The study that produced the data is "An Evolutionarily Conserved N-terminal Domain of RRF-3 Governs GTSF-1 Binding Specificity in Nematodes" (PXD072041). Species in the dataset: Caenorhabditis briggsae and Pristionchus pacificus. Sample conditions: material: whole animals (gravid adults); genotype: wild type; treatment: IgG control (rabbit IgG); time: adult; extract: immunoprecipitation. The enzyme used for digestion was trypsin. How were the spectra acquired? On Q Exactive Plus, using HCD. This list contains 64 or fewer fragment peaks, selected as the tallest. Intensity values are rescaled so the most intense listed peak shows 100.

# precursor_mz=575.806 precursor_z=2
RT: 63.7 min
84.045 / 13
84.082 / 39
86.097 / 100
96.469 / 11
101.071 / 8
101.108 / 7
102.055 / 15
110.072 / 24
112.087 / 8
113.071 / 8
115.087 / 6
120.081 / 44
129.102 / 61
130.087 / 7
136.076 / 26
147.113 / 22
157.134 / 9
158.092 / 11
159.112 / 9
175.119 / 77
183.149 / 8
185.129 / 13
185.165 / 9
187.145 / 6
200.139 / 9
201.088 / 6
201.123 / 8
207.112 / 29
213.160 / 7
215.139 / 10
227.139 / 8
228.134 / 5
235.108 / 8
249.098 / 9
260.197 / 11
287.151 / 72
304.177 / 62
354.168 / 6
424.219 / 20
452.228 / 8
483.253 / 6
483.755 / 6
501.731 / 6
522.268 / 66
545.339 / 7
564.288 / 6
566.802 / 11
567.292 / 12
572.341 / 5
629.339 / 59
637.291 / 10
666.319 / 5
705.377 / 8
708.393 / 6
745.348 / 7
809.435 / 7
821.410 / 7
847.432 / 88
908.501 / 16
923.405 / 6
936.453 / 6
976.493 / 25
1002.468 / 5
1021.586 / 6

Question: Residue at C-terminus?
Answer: Arginine, symbol R.

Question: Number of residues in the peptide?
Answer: Length: 9 residues.

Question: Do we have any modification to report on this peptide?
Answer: Modifications to report: none.

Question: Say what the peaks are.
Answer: 175.119 -> y1+; 522.268 -> y4+; 637.291 -> y5+; 304.177 -> b2+; 629.339 -> b5+; 847.432 -> b7+; 424.219 -> b7++; 976.493 -> b8+; 158.092 -> y1-NH3+; 287.151 -> b2-NH3+; 566.802 -> p-H2O++; 567.292 -> p-NH3++; 201.088 -> int. AE; 84.045 -> immonium E-H2O; 86.097 -> immonium L/I; 102.055 -> immonium E; 112.087 -> immonium R-NH3; 120.081 -> immonium F

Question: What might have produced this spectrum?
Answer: FRPIDFAER - 95%

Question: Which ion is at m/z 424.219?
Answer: m/z 424.219 represents b7++, namely the first 7 residues (FRPIDFA), charge 2+.

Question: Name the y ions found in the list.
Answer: y1, y4 and y5.

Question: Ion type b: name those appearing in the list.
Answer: b2, b5, b7 and b8.

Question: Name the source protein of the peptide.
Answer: Large ribosomal subunit protein uL2 (rpl-2, A6YM72, Pristionchus pacificus), residues 29 to 37.